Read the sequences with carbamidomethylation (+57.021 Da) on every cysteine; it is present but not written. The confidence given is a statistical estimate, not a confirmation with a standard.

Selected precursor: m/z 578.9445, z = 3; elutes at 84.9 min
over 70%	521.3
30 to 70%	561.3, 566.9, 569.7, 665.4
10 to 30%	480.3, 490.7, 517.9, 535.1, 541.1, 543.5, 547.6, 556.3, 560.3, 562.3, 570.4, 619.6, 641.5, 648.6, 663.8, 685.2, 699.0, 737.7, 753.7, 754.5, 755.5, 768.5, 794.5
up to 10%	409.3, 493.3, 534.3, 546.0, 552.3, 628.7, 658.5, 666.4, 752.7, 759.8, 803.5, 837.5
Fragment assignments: {"y3 +FSR": 409.3, "y4 +A": 480.3, "y6 +GQ": 665.4, "y7 +E": 794.5, "y8^2 +W": 490.7, "y14^2": 768.5, "b6": 570.4, "b8 +AN": 755.5, "b13^2": 663.8, "b6-H2O": 552.3, "y6 M+1": 666.4}
Putative peptide: AQGEIAANWEGQAFSR
Est. probability: 99%
Not ruled out: none
Calculated monoisotopic mass: 1733.8121 Da
Precursor mass error: -0.3 ppm
Share of listed intensity explained: 24%
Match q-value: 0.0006
Organism: Staphylococcus aureus
Residues the ladder does not order: A1-Q2, G3-A6, A7-N8, G11-Q12, F14-R16

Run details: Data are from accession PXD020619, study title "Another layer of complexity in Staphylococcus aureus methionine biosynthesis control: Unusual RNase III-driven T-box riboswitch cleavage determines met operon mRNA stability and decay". Organism(s): Staphylococcus aureus subsp. aureus str. Newman. Protease for the digest: trypsin. Peptides were fragmented with CID. The fragment scans are low resolution (about ±0.5 m/z).